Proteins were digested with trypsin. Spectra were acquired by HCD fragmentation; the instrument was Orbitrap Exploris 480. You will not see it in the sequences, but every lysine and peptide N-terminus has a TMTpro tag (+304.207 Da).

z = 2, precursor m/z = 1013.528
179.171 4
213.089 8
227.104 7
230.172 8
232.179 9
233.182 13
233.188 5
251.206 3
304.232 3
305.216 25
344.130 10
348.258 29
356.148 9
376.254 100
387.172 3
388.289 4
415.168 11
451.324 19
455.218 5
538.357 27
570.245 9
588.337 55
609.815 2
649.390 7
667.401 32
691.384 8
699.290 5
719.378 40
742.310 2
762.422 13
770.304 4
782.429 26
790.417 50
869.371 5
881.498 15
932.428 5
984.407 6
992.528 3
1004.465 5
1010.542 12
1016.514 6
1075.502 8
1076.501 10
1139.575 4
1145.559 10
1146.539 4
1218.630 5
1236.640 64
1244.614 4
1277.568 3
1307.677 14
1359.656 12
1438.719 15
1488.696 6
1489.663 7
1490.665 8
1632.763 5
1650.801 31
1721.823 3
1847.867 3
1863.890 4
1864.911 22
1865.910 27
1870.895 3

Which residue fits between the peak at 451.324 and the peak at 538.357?
The difference is 87.033, which corresponds to serine (S), residue mass 87.032.

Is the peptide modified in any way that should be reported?
No reportable modification.

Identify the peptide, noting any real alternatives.
APDMAPEEVDESK
Probability: 99%

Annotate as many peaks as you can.
451.324: y(1)+, 538.357: y(2)+, 667.401: y(3)+, 782.429: y(4)+, 881.498: y(5)+, 1010.542: y(6)+, 1236.640: y(8)+, 1307.677: y(9)+, 1438.719: y(10)+, 1650.801: y(12)+, 376.254: b(1)+, 588.337: b(3)+, 719.378: b(4)+, 790.417: b(5)+, 1016.514: b(7)+, 1145.559: b(8)+, 1359.656: b(10)+, 1488.696: b(11)+, 649.390: y(3)-H2O+, 992.528: y(6)-H2O+, 1218.630: y(8)-H2O+, 609.815: y(8)-H2O++, 348.258: a(1)+, 691.384: a(4)+, 762.422: a(5)+, 213.089: int(PD), 227.104: int(PE), 344.130: int(PDM), 356.148: int(PEE), 415.168: int(PDMA), 455.218: int(PEEV), 570.245: int(PEEVD), 699.290: int(PEEVDE), 305.216: whole tag